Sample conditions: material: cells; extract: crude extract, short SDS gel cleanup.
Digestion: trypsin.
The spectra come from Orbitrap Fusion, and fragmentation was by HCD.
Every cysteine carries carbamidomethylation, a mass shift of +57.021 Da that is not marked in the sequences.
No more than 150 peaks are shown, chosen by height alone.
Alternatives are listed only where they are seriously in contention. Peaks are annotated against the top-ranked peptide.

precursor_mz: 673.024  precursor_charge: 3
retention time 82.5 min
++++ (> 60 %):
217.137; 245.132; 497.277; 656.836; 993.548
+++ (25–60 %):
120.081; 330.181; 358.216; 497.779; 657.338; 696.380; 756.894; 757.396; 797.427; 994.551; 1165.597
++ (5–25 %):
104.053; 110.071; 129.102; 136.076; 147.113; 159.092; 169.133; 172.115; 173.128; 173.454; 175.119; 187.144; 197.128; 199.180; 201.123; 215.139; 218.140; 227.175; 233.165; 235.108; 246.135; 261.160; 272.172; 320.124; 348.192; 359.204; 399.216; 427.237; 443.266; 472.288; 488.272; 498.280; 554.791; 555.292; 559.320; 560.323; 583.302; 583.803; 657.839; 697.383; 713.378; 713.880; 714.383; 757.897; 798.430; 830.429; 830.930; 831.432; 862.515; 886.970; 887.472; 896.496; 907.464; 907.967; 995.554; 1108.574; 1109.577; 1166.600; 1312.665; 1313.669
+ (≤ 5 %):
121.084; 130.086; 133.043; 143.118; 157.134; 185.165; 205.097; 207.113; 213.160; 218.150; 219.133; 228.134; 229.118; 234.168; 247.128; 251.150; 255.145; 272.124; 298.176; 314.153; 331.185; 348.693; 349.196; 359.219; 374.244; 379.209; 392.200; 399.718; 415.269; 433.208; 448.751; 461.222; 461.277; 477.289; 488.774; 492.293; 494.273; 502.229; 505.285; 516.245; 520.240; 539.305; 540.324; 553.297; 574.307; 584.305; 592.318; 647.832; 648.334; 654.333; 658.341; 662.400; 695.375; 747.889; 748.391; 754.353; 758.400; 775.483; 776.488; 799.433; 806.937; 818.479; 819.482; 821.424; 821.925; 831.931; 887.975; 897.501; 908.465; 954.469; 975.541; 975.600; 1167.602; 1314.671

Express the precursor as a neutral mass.
2016.050 Da = 3 × (m/z − 1.00728).

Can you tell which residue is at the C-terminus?
It is arginine (R).

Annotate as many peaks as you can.
175.119 (y1 +R) | 272.172 (y2 +P) | 359.204 (y3 +S) | 472.288 (y4 +I) | 559.320 (y5 +S) | 696.380 (y6 +H) | 797.427 (y7 +T) | 399.216 (y7 2+) | 896.496 (y8 +V) | 448.751 (y8 2+) | 993.548 (y9 +P) | 497.277 (y9 2+) | 1108.574 (y10 +D) | 554.791 (y10 2+) | 1165.597 (y11 +G) | 583.302 (y11 2+) | 1312.665 (y12 +F) | 656.836 (y12 2+) | 713.378 (y13 2+ +I) | 756.894 (y14 2+ +S) | 830.429 (y15 2+ +F) | 886.970 (y16 2+ +L) | 245.132 (b2 +ML) | 358.216 (b3 +L) | 505.285 (b4 +F) | 592.318 (b5 +S) | 255.145 (y2-NH3) | 228.134 (y4-NH3 2+) | 975.541 (y9-H2O) | 488.272 (y9-H2O 2+) | 647.832 (y12-H2O 2+) | 747.889 (y14-H2O 2+) | 821.424 (y15-H2O 2+) | 574.307 (b5-H2O) | 217.137 (a2) | 477.289 (a4) | 169.133 (int. PV-CO) | 173.128 (int. SI-CO) | 197.128 (int. PV) | 199.180 (int. LL-CO) | 201.123 (int. SI) | 205.097 (int. FG) | 207.113 (int. FS-CO) | 227.175 (int. LL) | 233.165 (int. LF-CO) | 235.108 (int. FS) | 261.160 (int. LF) | 298.176 (int. PVT) | 320.124 (int. FGD) | 330.181 (int. LFS-H2O) | 348.192 (int. LFS) | 374.244 (int. LLF) | 433.208 (int. IFGD) | 461.277 (int. LLFS) | 104.053 (immonium M) | 110.071 (immonium H) | 120.081 (immonium F) | 121.084 (immonium F isotope) | 218.140 (a2 isotope) | 234.168 (int. LF-CO isotope) | 246.135 (b2 isotope) | 331.185 (int. LFS-H2O isotope) | 349.196 (int. LFS isotope) | 359.219 (b3 isotope) | 399.718 (y7 2+ isotope) | 488.774 (y9-H2O 2+ isotope) | 497.779 (y9 2+ isotope) | 498.280 (y9 2+ 2nd isotope) | 555.292 (y10 2+ isotope) | 560.323 (y5 isotope) | 583.803 (y11 2+ isotope) | 584.305 (y11 2+ 2nd isotope) | 648.334 (y12-H2O 2+ isotope) | 657.338 (y12 2+ isotope) | 657.839 (y12 2+ 2nd isotope) | 658.341 (y12 2+ 3rd isotope) | 697.383 (y6 isotope) | 713.880 (y13 2+ isotope) | 714.383 (y13 2+ 2nd isotope) | 748.391 (y14-H2O 2+ isotope) | 757.396 (y14 2+ isotope) | 757.897 (y14 2+ 2nd isotope) | 758.400 (y14 2+ 3rd isotope) | 798.430 (y7 isotope) | 799.433 (y7 2nd isotope) | 821.925 (y15-H2O 2+ isotope) | 830.930 (y15 2+ isotope) | 831.432 (y15 2+ 2nd isotope) | 831.931 (y15 2+ 3rd isotope) | 887.472 (y16 2+ isotope) | 887.975 (y16 2+ 2nd isotope) | 897.501 (y8 isotope) | 994.551 (y9 isotope) | 995.554 (y9 2nd isotope) | 1109.577 (y10 isotope) | 1166.600 (y11 isotope) | 1167.602 (y11 2nd isotope) | 1313.669 (y12 isotope) | 1314.671 (y12 2nd isotope)

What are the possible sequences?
{"MLLFSIFGDPVTHSISPR": 0.99}